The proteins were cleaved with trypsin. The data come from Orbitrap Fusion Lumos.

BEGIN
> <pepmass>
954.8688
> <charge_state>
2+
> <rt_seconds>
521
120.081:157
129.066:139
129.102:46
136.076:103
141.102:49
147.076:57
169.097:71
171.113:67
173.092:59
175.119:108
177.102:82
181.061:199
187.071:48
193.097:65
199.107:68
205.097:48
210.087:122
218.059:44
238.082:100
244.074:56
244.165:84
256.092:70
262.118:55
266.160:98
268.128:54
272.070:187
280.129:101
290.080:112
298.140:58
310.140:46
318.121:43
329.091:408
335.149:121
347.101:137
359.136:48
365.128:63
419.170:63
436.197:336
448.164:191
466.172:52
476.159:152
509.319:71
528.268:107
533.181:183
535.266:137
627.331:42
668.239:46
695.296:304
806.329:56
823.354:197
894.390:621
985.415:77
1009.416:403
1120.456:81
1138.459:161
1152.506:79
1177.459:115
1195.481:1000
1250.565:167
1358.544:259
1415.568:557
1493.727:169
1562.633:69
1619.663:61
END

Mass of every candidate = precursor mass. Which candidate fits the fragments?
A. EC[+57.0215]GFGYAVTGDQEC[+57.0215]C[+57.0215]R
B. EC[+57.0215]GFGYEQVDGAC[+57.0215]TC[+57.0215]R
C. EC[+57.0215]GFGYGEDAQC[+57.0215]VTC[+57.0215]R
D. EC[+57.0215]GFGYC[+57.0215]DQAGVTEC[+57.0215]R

Answer: C
Compare the matched b and y ions: 10 for A, 10 for B, 16 for C and 9 for D.

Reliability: high
Identified fragments: 175.119 y1 | 335.149 y2 | 436.197 y3 | 535.266 y4 | 695.296 y5 | 823.354 y6 | 894.390 y7 | 1009.416 y8 | 1138.459 y9 | 1195.481 y10 | 1358.544 y11 | 1415.568 y12 | 1562.633 y13 | 1619.663 y14 | 290.080 b2 | 347.101 b3 | 318.121 y2-NH3 | 419.170 y3-NH3 | 806.329 y6-NH3 | 1120.456 y9-H2O | 272.070 b2-H2O | 329.091 b3-H2O | 476.159 b4-H2O | 533.181 b5-H2O | 177.102 internal-GF-CO | 187.071 internal-GE | 205.097 internal-GF | 218.059 internal-C[+57.0215]G | 262.118 internal-GFG | 365.128 internal-C[+57.0215]GF | 120.081 imm. F | 136.076 imm. Y